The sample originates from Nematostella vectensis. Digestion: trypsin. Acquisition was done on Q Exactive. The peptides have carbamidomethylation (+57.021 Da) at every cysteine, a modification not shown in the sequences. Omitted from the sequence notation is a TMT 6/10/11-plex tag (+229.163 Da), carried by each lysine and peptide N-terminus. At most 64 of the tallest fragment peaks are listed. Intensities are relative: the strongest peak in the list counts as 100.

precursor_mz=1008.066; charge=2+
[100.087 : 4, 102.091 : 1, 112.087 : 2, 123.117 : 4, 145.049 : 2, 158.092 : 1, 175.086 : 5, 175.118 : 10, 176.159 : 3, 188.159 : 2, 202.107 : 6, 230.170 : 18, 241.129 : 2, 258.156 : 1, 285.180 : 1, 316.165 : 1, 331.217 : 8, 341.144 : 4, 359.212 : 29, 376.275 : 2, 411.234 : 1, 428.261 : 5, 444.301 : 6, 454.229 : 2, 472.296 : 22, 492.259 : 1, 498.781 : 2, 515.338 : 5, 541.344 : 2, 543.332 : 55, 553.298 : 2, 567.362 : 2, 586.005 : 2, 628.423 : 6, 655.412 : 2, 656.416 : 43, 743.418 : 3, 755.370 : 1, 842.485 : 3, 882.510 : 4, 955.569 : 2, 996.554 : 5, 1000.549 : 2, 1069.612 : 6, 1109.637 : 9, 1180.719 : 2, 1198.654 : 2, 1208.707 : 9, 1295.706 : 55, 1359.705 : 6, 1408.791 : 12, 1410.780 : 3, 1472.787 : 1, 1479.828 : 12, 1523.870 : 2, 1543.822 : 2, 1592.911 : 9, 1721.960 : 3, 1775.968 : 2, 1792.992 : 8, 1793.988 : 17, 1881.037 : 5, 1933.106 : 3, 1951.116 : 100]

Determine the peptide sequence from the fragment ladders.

Neutral precursor mass: 2014.117 Da, from m/z 1008.066 at charge 2+.

From the C-terminus, the y series, with water plus one proton (19.018) as its origin:
y1 175.118: +156.100 = R
y? 492.259: +317.141 = residues not identified by this step
y? 1359.705: +867.446 = residues not identified by this step
y? 1472.787: +113.082 = L/I
y? 1543.822: +71.035 = A
Delta (MH+ - last y): 471.30 = possibly E + L/I, after taking off the terminal +229.16

Reading the b ions from the N-terminus, with a proton (1.007) as the start:
b1 359.212: +358.205 = E with the terminal +229.16
b2 472.296: +113.084 = L/I
b3 543.332: +71.036 = A
b4 656.416: +113.084 = L/I
b6 882.510: +226.094 = possibly E + P
b7 996.554: +114.044 = N
b8 1109.637: +113.083 = L/I
b9 1208.707: +99.070 = V
b? 1410.780: +202.073 = possibly A + M, or D + S
b? 1523.870: +113.090 = L/I

Sequence with mass gaps: ELAL{226.094}NLV{202.073}L{317.141}R. L = Leu or Ile.

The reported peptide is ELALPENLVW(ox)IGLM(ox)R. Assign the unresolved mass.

The gap of 226.094 is PE, calculated 226.095.
The gap of 202.073 is W(ox), calculated 202.074.
The gap of 317.141 is GLM(ox), calculated 317.141.
Calculated mass 2014.112 Da; observed 2014.117 Da.

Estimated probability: 0.90
Interpreted peaks:
- 1295.706: y11-CH4SO
- 543.332: b3
- 656.416: b4
- 359.212: b1
- 472.296: b2
- 230.170: intact tag
- 1408.791: y12-CH4SO
- 1479.828: y13-CH4SO
- 175.118: y1
- 1109.637: b8
- 1592.911: y14-CH4SO
- 1208.707: b9
- 331.217: a1
- 444.301: a2
- 1069.612: y9-CH4SO
- 1359.705: y11
- 628.423: a4
- 996.554: b7
- 515.338: a3
- 428.261: y4-CH4SO
- 341.144: int PEN
- 882.510: b6
- 743.418: y6-CH4SO
- 1410.780: b10
- 842.485: y7-CH4SO
- 541.344: y5-CH4SO
- 454.229: int LPEN
- 955.569: y8-CH4SO
- 1198.654: y10-CH4SO
- 112.087: immonium R-NH3
- 553.298: int PENLV
- 1523.870: b11
- 1543.822: y13
- 158.092: y1-NH3
- 316.165: int W(ox)I
- 492.259: y4
- 755.370: int PENLVW(ox)
- 1472.787: y12
- 258.156: y2-CH4SO